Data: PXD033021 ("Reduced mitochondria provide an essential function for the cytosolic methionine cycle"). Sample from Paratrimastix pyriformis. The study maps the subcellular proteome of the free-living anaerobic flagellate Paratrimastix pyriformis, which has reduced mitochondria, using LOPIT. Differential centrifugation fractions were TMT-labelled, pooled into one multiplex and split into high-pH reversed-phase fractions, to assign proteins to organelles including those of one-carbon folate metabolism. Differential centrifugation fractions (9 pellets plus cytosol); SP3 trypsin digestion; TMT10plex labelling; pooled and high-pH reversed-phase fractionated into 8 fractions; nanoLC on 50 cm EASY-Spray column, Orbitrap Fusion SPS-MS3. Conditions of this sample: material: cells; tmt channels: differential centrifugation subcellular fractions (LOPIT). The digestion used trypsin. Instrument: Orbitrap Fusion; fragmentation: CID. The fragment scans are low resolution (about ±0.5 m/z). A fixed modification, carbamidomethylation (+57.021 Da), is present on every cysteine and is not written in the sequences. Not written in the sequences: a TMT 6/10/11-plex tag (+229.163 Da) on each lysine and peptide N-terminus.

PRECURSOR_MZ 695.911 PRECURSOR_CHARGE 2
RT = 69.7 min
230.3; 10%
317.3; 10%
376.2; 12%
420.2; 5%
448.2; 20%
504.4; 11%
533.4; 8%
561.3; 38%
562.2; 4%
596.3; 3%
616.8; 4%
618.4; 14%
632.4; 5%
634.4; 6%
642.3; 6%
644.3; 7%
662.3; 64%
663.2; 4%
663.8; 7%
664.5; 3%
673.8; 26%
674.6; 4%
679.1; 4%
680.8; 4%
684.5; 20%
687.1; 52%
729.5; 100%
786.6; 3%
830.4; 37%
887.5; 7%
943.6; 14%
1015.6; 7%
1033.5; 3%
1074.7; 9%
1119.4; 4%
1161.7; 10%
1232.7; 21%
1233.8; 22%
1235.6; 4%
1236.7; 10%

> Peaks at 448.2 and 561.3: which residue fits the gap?
With a residue mass of 113.1, leucine or isoleucine (L/I) matches the gap of 113.1.

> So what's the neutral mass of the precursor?
From (m/z − 1.00728) × 2 we get 1389.807 Da.

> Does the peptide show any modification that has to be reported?
None.

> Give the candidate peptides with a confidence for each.
SMLTPQQK
Probability correct: 0.99

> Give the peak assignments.
729.5 -> y4, 662.3 -> b4, 687.1 -> prec-H2O(2+), 561.3 -> b3, 830.4 -> y5, 448.2 -> b2, 943.6 -> y6, 376.2 -> y1, 504.4 -> y2, 317.3 -> b1, 1074.7 -> y7, 533.4 -> a3, 1015.6 -> b7, 887.5 -> b6, 644.3 -> b4-H2O, 634.4 -> a4, 420.2 -> a2, 632.4 -> y3, 663.2 -> b4 M+1, 562.2 -> b3 M+1